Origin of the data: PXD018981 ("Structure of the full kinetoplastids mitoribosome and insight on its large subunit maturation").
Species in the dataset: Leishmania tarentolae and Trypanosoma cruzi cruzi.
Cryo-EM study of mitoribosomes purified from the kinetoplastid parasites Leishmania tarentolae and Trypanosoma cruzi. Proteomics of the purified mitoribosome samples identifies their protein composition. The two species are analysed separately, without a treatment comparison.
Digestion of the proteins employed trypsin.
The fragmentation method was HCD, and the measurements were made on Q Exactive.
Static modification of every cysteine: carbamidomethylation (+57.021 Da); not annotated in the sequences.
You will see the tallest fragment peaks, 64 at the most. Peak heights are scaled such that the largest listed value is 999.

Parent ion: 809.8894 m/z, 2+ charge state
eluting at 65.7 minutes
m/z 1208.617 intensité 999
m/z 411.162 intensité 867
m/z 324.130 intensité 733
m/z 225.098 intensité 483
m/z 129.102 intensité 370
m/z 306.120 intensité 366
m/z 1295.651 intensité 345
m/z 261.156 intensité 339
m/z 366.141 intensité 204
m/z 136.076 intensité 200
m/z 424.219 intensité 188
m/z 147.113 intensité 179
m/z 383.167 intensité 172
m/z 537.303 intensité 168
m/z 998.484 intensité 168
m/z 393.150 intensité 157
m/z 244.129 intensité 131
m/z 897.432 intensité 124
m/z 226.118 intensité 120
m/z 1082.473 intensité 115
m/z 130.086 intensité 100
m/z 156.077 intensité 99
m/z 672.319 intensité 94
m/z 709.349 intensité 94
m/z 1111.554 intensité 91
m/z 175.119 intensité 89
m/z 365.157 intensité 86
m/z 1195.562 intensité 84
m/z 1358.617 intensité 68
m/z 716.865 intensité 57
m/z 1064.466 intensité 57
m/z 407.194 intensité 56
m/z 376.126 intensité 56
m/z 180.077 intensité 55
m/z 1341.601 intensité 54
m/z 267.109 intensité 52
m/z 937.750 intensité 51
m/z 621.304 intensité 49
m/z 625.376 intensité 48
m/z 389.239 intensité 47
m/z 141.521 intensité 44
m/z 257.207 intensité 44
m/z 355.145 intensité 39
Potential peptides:
  GEHSPLTSTGDLYNK, secure
Theoretical neutral mass: 1617.7635 Da | Mass error: +0.5 ppm | Explained intensity: 86% | Bond coverage: 11 of 14 | Organism: Leishmania tarentolae | Measured neutral mass: 1617.764 Da
Matched peaks: 129.10 y1-H2O | 130.09 y1-NH3 | 136.08 Imm-Y | 147.11 y1 | 225.10 int(HS) | 244.13 y2-NH3 | 261.16 y2 | 267.11 int(EH) | 306.12 b3-H2O | 324.13 b3 | 383.17 a4 | 393.15 b4-H2O | 407.19 y3-NH3 | 411.16 b4 | 424.22 y3 | 537.30 y4 | 621.30 b6 | 709.35 y6 | 716.87 y13 2+ | 897.43 y8 | 998.48 y9 | 1064.47 b11-H2O | 1082.47 b11 | 1111.55 y10 | 1195.56 b12 | 1208.62 y11 | 1295.65 y12 | 1358.62 b13